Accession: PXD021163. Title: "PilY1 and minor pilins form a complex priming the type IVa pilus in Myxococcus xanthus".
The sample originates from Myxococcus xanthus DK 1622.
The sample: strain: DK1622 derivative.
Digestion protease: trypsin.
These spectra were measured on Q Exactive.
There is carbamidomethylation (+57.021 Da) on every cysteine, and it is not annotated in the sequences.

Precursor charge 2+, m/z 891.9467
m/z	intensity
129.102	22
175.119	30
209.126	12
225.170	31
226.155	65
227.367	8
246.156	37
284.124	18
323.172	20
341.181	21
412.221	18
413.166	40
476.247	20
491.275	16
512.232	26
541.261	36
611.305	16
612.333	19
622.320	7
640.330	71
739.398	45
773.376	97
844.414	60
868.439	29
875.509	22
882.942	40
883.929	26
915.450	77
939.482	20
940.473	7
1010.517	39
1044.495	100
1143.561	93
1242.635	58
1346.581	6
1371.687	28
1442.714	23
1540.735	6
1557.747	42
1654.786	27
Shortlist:
* KPDAEVVEAAPAETEAR - 99%
Mods: none
Precursor mass error: -0.4 ppm
Taxon: Myxococcus xanthus
Order taken from the database: P11-E13, T14-E15
Identified fragments: y_1 +R (175.119) | y_2 +A (246.156) | y_4 +TE (476.247) | y_7 +PAE (773.376) | y_8 +A (844.414) | y_9 +A (915.450) | y_10 +E (1044.495) | y_11 +V (1143.561) | y_12 +V (1242.635) | y_13 +E (1371.687) | y_14 +A (1442.714) | y_15 +D (1557.747) | y_16 +P (1654.786) | b_2 +KP (226.155) | b_3 +D (341.181) | b_4 +A (412.221) | b_5 +E (541.261) | b_6 +V (640.330) | b_7 +V (739.398) | b_8 +E (868.439) | b_9 +A (939.482) | b_10 +A (1010.517) | b_2-17 (209.126) | b_3-18 (323.172) | b_6-18 (622.320) | a_6 (612.333) | precursor-18^2+ (882.942) | int PDA (284.124) | int PDAE (413.166) | int PDAEV (512.232) | int PDAEVV (611.305)